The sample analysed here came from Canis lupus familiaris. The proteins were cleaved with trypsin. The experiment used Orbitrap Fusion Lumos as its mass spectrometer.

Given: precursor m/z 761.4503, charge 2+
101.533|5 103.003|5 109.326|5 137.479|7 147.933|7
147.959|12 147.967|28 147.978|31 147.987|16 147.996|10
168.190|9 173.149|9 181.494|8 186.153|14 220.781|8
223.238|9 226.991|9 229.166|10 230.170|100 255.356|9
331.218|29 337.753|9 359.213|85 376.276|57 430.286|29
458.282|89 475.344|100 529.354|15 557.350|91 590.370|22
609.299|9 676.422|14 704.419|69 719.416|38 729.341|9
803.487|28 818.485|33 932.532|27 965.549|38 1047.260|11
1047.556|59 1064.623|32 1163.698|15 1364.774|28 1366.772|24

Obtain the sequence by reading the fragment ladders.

Neutral precursor mass: 1520.886 Da, from m/z 761.4503 at charge 2+.

y-ion series, C-terminus onward, starting at 19.018 (water plus a proton):
y1 376.276: +357.258 = K(+229.16)
y2 475.344: +99.068 = V
y3 590.370: +115.026 = D
y4 719.416: +129.046 = E
y5 818.485: +99.069 = V
y6 965.549: +147.064 = F
y7 1064.623: +99.074 = V
y8 1163.698: +99.075 = V
From the last y ion up to MH+: 358.20 = E with the terminal +229.16

b ladder, starting at 1.007 for a proton, read from the N-terminus:
b1 359.213: +358.206 = E with the terminal +229.16
b2 458.282: +99.069 = V
b3 557.350: +99.068 = V
b4 704.419: +147.069 = F
b5 803.487: +99.068 = V
b6 932.532: +129.045 = E
b7 1047.556: +115.024 = D
Going from the last b ion to the whole peptide (MH+ minus water): 456.33 = perhaps K(+229.16) + V (order unknown)

Spectrum assigned to (tmt)-EVVFVEDVK(tmt) (calc. 1520.886 Da).

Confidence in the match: firm
What each peak is: y1 = 376.28; y2 = 475.34; y3 = 590.37; y4 = 719.42; y5 = 818.49; y6 = 965.55; y7 = 1064.62; y8 = 1163.70; b1 = 359.21; b2 = 458.28; b3 = 557.35; b4 = 704.42; b5 = 803.49; b6 = 932.53; b7 = 1047.56; a1 = 331.22; a2 = 430.29; a3 = 529.35; a4 = 676.42; cleaved tag = 230.17